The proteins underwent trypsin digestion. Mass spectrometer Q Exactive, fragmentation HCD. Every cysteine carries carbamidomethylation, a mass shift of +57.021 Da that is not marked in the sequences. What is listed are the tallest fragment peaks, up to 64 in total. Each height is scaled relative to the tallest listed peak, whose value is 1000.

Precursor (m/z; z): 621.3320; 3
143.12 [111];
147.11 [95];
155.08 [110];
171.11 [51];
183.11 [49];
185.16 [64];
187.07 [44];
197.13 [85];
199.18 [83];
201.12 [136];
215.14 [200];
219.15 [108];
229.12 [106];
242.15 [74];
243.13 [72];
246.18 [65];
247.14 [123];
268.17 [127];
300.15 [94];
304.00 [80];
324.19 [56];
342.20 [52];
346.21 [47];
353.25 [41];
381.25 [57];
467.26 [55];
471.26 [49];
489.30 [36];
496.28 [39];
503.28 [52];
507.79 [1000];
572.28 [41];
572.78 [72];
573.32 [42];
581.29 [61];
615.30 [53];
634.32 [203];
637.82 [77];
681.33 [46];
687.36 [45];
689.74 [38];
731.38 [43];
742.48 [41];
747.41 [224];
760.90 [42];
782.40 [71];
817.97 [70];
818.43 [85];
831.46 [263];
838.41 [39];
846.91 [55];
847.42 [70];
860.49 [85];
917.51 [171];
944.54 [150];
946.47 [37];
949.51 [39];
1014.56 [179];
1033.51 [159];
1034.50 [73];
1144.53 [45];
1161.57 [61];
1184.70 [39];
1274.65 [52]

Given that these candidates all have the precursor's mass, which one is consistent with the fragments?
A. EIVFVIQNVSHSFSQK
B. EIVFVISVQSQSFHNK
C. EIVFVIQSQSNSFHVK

EIVFVIQSQSNSFHVK, labeled C.

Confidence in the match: confident, 99%
Fragment matches:
147.11  y1
215.14  a2
243.13  b2
246.18  y2
324.19  b3-H2O
342.20  b3
346.21  internal VFV
471.26  b4-H2O
572.28  y10-H2O(2+)
572.78  y10-NH3(2+)
581.29  y10(2+)
637.82  y11(2+)
687.36  y12(2+)
731.38  y6
760.90  y13(2+)
818.43  y7
946.47  y8
1033.51  y9
1144.53  y10-NH3
1161.57  y10
1274.65  y11
Likely also present: LDPGLIMEQVK (2+, m/z 621.84): b2 229.12, b5 496.28, y4 503.28, y5 634.32, y6 747.41, y7 860.49, y8 917.51, y9 1014.56